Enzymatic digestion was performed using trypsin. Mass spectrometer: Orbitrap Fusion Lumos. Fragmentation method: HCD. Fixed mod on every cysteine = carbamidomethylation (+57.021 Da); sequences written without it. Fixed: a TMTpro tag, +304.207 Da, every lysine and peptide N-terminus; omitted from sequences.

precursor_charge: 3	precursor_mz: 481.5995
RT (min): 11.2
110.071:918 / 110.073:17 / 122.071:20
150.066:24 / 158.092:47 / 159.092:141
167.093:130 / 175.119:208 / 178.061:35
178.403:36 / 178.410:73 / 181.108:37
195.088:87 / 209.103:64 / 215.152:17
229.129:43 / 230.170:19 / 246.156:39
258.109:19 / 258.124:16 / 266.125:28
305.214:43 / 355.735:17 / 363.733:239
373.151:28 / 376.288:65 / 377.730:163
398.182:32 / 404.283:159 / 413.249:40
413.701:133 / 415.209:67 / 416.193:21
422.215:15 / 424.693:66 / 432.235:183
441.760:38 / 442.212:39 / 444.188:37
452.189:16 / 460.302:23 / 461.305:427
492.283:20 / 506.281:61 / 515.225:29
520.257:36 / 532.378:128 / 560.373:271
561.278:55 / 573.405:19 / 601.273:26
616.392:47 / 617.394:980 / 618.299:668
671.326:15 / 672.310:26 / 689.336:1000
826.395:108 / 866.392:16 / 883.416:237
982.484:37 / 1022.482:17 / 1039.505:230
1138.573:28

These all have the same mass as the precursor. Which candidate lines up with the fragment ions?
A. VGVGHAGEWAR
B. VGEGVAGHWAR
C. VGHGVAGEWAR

Answer: A, VGVGHAGEWAR. Series b and y, matched ions: 21 for A, 9 for B and 15 for C.

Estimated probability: 0.99
Annotation:
m/z 110.07: Imm-H
m/z 158.09: y1-NH3
m/z 159.09: Imm-W
m/z 167.09: int(GH-CO)
m/z 175.12: y1
m/z 181.11: int(HA-CO)
m/z 195.09: int(GH)
m/z 209.10: int(HA)
m/z 229.13: y2-NH3
m/z 246.16: y2
m/z 258.11: int(AGE)
m/z 258.12: int(WA)
m/z 266.13: int(GHA)
m/z 305.21: tag ion
m/z 373.15: int(GEW)
m/z 376.29: a1
m/z 377.73: b5 2+
m/z 404.28: b1
m/z 413.25: b6 2+
m/z 413.70: y7 2+
m/z 415.21: y3-NH3
m/z 432.24: y3
m/z 441.76: b7 2+
m/z 442.21: y8 2+
m/z 444.19: int(AGEW)
m/z 461.31: b2
m/z 506.28: b8 2+
m/z 520.26: y10 2+
m/z 532.38: a3
m/z 560.37: b3
m/z 561.28: y4
m/z 601.27: y5-NH3
m/z 617.39: b4
m/z 618.30: y5
m/z 671.33: y6-H2O
m/z 672.31: y6-NH3
m/z 689.34: y6
m/z 826.40: y7
m/z 866.39: y8-NH3
m/z 883.42: y8
m/z 982.48: y9
m/z 1022.48: y10-NH3
m/z 1039.51: y10